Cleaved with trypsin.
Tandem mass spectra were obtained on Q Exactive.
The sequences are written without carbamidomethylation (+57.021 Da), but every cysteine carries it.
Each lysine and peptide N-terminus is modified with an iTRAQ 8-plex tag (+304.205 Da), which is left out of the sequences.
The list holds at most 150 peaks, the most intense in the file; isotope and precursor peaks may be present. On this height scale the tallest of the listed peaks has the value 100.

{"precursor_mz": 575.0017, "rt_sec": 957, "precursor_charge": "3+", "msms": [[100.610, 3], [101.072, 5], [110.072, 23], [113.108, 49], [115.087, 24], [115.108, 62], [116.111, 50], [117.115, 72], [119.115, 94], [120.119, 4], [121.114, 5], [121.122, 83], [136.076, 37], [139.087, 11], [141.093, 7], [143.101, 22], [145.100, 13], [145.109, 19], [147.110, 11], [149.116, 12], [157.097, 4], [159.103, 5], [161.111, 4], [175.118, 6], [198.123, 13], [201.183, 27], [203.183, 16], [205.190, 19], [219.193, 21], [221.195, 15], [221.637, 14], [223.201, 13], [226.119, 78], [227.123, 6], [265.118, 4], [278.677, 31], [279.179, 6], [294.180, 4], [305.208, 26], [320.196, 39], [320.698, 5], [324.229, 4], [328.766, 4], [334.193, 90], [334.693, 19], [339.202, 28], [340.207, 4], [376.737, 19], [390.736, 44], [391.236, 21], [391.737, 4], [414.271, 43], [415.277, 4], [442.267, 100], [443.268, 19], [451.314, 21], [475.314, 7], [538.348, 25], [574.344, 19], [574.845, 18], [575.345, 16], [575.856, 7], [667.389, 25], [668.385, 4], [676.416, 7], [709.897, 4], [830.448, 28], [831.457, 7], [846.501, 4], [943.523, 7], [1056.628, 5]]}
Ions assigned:
- 101.07: imm(Q)
- 110.07: imm(H)
- 113.11: reporter
- 115.11: reporter
- 116.11: reporter
- 117.12: reporter
- 119.12: reporter
- 120.12: reporter
- 121.11: reporter
- 121.12: reporter
- 136.08: imm(Y)
- 198.12: int PQ-CO
- 221.64: b1 2+
- 226.12: int PQ
- 227.12: int PQ iso1
- 305.21: tag ion
- 334.19: b3 2+
- 334.69: b3 2+ iso1
- 339.20: int PQL
- 340.21: int PQL iso1
- 390.74: b4 2+
- 391.24: b4 2+ iso1
- 391.74: b4 2+ iso2
- 414.27: a1
- 415.28: a1 iso1
- 442.27: b1
- 443.27: b1 iso1
- 451.31: y1
- 538.35: y2
- 667.39: b3
- 830.45: y4
- 831.46: y4 iso1
- 943.52: y5
- 1056.63: y6
Proposed peptides:
1. HPQLLYESK, almost certain, 99%
Modifications: only the fixed ones
Calculated mass: 1721.9926 Da
Share of listed intensity explained: 71%
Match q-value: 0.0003
Observed mass: 1721.983 Da